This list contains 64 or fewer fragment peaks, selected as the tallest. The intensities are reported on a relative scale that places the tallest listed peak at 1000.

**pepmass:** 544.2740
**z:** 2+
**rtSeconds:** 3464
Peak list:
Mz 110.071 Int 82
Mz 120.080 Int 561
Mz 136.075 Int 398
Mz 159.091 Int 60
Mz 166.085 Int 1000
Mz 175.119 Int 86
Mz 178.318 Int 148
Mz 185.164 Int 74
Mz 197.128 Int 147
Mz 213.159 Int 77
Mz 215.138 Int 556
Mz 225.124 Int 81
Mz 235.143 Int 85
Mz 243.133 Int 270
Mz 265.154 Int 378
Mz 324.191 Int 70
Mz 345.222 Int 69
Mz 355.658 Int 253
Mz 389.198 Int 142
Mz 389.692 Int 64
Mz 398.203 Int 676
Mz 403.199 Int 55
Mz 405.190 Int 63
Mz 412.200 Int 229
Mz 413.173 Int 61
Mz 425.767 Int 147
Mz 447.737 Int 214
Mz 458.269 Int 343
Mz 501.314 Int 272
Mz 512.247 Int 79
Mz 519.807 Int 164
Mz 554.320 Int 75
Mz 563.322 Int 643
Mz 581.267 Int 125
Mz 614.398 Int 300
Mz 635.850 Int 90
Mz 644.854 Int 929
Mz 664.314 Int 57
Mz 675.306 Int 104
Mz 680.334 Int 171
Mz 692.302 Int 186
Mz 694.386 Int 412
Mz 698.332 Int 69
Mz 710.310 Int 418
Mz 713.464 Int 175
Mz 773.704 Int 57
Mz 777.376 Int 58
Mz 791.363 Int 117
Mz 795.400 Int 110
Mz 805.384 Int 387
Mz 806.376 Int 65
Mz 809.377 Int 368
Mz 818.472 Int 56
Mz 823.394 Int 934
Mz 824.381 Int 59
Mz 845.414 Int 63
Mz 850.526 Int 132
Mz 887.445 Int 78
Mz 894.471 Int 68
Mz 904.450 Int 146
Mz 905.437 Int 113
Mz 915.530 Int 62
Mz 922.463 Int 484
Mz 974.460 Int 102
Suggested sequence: IEDHNTLVF [near certain, 98%]
Calculated monoisotopic mass: 1086.5346 Da | Precursor error: -1.0 ppm | Backbone bonds with an ion: 5 of 8 | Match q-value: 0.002 | Precursor neutral mass: 1086.533 Da | Peptide ends: one end was not made by the enzyme | Order taken from the database: D3-T6
Marked peaks: immonium H (110.071), immonium F (120.080), y1 (166.085), internal-LV-CO (185.164), internal-LV (213.159), a2 (215.138), b2-H2O (225.124), b2 (243.133), y2 (265.154), b6^2+ (355.658), b7-H2O^2+ (403.199), b7^2+ (412.200), b6-H2O (692.302), b6 (710.310), a7 (795.400), b7-H2O (805.384), b7 (823.394), y7 (845.414), a8 (894.471), b8-H2O (904.450), b8-NH3 (905.437), b8 (922.463), y8 (974.460)

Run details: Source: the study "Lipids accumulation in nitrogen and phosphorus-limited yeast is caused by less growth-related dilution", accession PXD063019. Organisms in this study: Yarrowia lipolytica and Rhodotorula toruloides. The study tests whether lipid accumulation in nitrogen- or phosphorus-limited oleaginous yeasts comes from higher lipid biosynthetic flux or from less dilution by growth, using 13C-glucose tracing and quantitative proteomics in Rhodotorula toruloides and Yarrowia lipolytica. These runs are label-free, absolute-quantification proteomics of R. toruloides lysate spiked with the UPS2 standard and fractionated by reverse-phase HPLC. Recorded for this sample: strain: IFO0880; material: cells; method: label-free data-dependent acquisition, Orbitrap Fusion Lumos. Proteins were cut into peptides with trypsin. Frag. method: HCD.